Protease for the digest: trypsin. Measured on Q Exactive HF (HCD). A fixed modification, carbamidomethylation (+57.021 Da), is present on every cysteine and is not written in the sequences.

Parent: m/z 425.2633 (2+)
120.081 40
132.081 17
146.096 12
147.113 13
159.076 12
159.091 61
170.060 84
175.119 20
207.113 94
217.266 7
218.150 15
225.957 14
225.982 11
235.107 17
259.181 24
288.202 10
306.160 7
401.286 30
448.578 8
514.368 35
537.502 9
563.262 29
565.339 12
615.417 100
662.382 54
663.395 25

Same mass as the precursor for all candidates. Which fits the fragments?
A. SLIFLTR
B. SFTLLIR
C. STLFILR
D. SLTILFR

Best fit: B

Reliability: 99%
Ion assignments: 120.081 is imm F | 175.119 is y1 | 207.113 is a2 | 235.107 is b2 | 288.202 is y2 | 401.286 is y3 | 514.368 is y4 | 615.417 is y5